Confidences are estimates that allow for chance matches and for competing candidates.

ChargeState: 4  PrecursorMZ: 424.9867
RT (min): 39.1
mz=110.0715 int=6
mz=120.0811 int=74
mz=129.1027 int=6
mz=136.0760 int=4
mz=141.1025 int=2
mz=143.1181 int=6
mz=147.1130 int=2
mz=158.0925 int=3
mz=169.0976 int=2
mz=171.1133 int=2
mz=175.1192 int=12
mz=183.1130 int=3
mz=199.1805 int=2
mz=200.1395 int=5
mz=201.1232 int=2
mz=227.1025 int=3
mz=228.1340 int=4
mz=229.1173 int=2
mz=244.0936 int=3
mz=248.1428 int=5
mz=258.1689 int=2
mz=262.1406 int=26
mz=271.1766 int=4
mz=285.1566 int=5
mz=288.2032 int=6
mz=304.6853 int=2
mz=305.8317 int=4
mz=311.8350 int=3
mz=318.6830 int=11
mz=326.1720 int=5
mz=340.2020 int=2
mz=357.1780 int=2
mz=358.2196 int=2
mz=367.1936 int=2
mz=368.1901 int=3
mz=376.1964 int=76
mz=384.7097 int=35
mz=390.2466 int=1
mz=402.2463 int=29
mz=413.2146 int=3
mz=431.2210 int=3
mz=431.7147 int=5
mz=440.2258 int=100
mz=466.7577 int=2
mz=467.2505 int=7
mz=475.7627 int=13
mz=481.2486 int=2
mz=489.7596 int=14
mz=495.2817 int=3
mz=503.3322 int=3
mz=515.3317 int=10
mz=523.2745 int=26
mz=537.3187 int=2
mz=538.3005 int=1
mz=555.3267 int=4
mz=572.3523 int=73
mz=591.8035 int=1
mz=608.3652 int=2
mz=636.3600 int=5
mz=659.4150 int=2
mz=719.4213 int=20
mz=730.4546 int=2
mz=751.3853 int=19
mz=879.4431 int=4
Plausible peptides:
1. RASAHLDQVFGLNLR - 0.99
Calculated monoisotopic mass: 1695.9169 Da
Measured neutral mass: 1695.918 Da
Order not fixed by the main ion series: R1-S3, A4-H5
Annotation: y(1)+ = 175.1192; y(2)+ = 288.2032; y(3)+ = 402.2463; y(4)+ = 515.3317; y(4)++ = 258.1689; y(5)+ = 572.3523; y(6)+ = 719.4213; b(3)++ = 158.0925; b(5)+ = 523.2745; b(5)++ = 262.1406; b(6)+ = 636.3600; b(6)++ = 318.6830; b(7)+ = 751.3853; b(7)++ = 376.1964; b(8)+ = 879.4431; b(8)++ = 440.2258; b(9)++ = 489.7596; b(11)++ = 591.8035; y(2)-NH3+ = 271.1766; y(5)-NH3+ = 555.3267; b(7)-H2O++ = 367.1936; b(8)-H2O++ = 431.2210; b(8)-NH3++ = 431.7147; b(9)-NH3++ = 481.2486; a(5)+ = 495.2817; a(6)+ = 608.3652; internal GL-CO = 143.1181; internal GL = 171.1133; internal QV-CO = 200.1395; internal LD-CO = 201.1232; internal QV = 228.1340; internal LD = 229.1173; internal DQ = 244.0936; internal GLN = 285.1566; internal LDQ = 357.1780; immonium H = 110.0715; immonium F = 120.0811

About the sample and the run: Recorded for this sample: run type: standard. Fragmented using HCD. No biological sample was used; the peptides were synthesised.